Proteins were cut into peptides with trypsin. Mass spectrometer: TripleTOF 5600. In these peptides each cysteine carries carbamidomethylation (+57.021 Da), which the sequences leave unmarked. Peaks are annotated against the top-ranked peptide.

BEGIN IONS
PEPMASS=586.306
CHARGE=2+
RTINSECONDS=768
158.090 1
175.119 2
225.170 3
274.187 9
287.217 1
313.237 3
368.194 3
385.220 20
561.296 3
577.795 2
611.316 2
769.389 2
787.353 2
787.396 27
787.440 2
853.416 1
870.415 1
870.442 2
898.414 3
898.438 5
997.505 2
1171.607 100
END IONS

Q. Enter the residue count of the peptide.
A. Residue count: 10.

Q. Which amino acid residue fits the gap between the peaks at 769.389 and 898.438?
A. Spacing 129.049 -> glutamate (E), residue mass 129.043.

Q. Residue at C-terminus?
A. Arginine, R.

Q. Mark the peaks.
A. y1 = 175.119, y2 = 274.187, y5 = 561.296, y7 = 787.396, b3 = 385.220, b5 = 611.316, b7 = 769.389, b8 = 898.438, b9 = 997.505, y1-NH3 = 158.090, b3-NH3 = 368.194, p-NH3(2+) = 577.795, p = 1171.607

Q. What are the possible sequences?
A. RIDPETGEVR
Confidence: very strong

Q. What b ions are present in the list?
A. b3, b5, b7, b8 and b9.

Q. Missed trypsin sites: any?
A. Missed after R1; count 1.

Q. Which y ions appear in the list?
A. y1, y2, y5 and y7.

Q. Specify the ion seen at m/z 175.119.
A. The signal at m/z 175.119 corresponds to y1, namely the last residue (R), charge 1+.